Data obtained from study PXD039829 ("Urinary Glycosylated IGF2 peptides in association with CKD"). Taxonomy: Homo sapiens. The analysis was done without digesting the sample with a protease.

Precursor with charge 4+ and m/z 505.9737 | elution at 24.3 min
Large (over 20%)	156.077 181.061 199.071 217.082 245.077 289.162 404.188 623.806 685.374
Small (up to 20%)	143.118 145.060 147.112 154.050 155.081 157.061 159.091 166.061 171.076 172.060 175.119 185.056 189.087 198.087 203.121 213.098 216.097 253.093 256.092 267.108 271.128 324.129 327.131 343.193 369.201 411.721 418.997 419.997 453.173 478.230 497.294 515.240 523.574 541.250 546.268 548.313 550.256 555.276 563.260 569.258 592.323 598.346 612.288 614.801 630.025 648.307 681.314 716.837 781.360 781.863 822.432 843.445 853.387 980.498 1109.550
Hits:
#1 DEAGSEADHEGTHSTKRGH (0.99)
Formula: C79H121N29O34
Calculated monoisotopic mass: 2019.8631 Da
Mass error: +1.3 ppm
Backbone bonds with an ion: 16 of 18
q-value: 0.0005
Organism: Homo sapiens
Residues whose order the peaks leave open: D1-E2, G11-T12
Peak identities:
ion	m/z
y1	156.077
y2	213.098
y3	369.201
y4	497.294
y5	598.346
y6	685.374
y6^2	343.193
y7	822.432
y7^2	411.721
y9	980.498
y10	1109.550
y10^2	555.276
y11^2	623.806
y12^2	681.314
y13^2	716.837
y13^3	478.230
y14^2	781.360
y15^3	550.256
y16^2	853.387
y16^3	569.258
b2	245.077
y10-H2O^2	546.268
y11-H2O^2	614.801
a2	217.082
int(GS)	145.060
int(ST-H2O)	171.076
int(ST)	189.087
int(AGS-H2O)	198.087
int(AGS)	216.097
int(DH)	253.093
int(HE)	267.108
int(ADH)	324.129
int(EADH)	453.173
y14^2+i	781.863